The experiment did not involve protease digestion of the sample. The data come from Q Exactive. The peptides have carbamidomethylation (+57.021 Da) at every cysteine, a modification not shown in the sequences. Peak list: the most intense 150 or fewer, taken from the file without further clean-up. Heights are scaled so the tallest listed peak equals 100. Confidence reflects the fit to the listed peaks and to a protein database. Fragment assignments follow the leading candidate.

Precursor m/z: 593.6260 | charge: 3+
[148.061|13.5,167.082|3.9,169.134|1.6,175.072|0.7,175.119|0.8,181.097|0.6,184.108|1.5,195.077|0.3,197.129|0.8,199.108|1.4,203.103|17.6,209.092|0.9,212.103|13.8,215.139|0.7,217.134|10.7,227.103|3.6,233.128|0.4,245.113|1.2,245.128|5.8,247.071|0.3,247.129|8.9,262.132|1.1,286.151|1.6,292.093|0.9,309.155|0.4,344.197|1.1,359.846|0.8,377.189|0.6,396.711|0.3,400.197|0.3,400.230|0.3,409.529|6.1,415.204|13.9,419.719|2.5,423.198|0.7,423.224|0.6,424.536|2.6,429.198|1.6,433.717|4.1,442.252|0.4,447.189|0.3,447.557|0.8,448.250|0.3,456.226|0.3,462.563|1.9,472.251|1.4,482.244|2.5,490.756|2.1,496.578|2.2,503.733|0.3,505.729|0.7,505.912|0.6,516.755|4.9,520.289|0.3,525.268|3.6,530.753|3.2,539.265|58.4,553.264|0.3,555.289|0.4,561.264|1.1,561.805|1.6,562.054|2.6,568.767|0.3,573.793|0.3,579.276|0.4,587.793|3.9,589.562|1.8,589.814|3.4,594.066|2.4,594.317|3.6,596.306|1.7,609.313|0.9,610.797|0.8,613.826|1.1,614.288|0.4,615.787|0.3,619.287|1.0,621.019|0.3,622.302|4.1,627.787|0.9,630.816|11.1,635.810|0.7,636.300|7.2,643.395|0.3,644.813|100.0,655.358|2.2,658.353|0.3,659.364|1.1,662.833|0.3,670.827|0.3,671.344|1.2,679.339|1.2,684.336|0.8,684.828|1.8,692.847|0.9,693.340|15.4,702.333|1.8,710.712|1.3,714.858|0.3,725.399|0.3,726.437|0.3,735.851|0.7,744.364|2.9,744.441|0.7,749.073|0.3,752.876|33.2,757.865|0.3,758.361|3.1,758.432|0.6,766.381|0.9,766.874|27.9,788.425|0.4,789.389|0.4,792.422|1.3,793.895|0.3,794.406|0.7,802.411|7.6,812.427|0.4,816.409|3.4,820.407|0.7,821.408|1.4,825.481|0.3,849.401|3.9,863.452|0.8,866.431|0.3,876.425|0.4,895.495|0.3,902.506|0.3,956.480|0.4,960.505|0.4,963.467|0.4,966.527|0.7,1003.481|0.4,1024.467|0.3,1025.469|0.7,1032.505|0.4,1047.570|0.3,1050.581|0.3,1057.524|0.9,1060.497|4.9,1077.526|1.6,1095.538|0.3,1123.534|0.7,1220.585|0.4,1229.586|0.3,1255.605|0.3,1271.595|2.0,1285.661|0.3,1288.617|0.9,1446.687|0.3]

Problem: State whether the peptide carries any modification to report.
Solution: No, there is none to report.

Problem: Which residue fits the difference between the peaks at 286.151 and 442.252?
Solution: Peak-to-peak difference 156.101; matches arginine (R), residue mass 156.101.

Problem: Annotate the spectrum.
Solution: 148.061 -> y1 | 184.108 -> int(PN-CO) | 212.103 -> int(PN) | 217.134 -> int(FP-CO) | 245.128 -> int(FP) | 247.129 -> y2 | 286.151 -> b2 | 309.155 -> int(PNP) | 344.197 -> int(PFV) | 423.198 -> int(PNPN) | 433.717 -> b6++ | 442.252 -> b3 | 456.226 -> int(FPNP) | 482.244 -> b7++ | 530.753 -> b8-NH3++ | 539.265 -> b8++ | 555.289 -> int(PNPFV) | 579.276 -> b9-NH3++ | 587.793 -> b9++ | 635.810 -> b10-H2O++ | 636.300 -> b10-NH3++ | 644.813 -> b10++ | 684.336 -> y6-H2O | 684.828 -> b11-NH3++ | 693.340 -> b11++ | 757.865 -> b12-H2O++ | 758.361 -> b12-NH3++ | 766.874 -> b12++ | 816.409 -> b13++ | 849.401 -> b6-NH3 | 866.431 -> b6 | 1077.526 -> b8 | 1271.595 -> b10-NH3 | 1288.617 -> b10

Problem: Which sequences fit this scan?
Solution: RERYNFPNPNPFVE - 0.99

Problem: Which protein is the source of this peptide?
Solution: Eukaryotic translation initiation factor 3 subunit D (Eif3d, O70194, Mus musculus), residues 332 to 345.

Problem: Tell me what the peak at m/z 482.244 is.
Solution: At m/z 482.244: b7++, corresponding to the first 7 residues (RERYNFP), charge 2+.

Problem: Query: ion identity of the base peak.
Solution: That peak, m/z 644.813, is b10++: the first 10 residues (RERYNFPNPN), charge 2+.

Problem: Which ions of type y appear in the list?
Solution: y1 and y2.